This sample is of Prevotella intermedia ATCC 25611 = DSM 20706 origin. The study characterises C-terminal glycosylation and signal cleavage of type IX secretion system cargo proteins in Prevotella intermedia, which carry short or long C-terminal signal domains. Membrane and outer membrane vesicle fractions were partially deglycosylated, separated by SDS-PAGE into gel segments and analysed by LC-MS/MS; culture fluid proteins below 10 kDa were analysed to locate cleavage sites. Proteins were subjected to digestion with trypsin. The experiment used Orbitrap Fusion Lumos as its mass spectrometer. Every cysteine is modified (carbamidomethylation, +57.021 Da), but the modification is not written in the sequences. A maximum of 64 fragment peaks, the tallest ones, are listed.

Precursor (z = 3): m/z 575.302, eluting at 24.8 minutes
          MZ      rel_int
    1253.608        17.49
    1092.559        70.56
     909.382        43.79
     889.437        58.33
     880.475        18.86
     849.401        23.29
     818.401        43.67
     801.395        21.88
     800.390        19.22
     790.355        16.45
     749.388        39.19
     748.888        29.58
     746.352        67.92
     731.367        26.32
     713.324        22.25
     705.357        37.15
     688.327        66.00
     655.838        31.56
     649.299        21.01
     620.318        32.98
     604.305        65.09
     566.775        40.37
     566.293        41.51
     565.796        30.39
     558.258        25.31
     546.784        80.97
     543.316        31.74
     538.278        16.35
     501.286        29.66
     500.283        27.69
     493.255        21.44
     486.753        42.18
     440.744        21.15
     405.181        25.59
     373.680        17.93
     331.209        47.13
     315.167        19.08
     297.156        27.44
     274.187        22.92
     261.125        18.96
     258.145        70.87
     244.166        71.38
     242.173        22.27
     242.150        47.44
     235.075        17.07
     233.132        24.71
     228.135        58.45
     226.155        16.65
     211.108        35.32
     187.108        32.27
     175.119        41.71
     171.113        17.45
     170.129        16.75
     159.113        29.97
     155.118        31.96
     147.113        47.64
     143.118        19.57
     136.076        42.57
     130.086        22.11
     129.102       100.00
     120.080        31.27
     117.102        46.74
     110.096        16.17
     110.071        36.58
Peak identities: 147.113 is y_1, 244.166 is y_2, 880.475 is y_7, 440.744 is y_7^2, 1092.559 is y_9, 546.784 is y_9^2, 620.318 is y_10^2, 655.838 is y_11^2, 748.888 is y_13^2, 228.135 is b_2, 315.167 is b_3, 129.102 is y_1-18, 130.086 is y_1-17, 226.155 is y_2-18, 211.108 is b_2-17, 297.156 is b_3-18, 258.145 is int SVA, 110.071 is imm. H, 120.080 is imm. F, 749.388 is y_13^2 M+1
Match: VQSVAFPDHHSFKPK, probability 99%
Modified residues: none
Molecular formula: C80H118N22O21
Monoisotopic mass: 1722.8842 Da
Intensity explained: 38%
Bonds covered: 8 of 14
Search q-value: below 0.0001
Protein's organism: Prevotella intermedia
Measured neutral mass: 1722.884 Da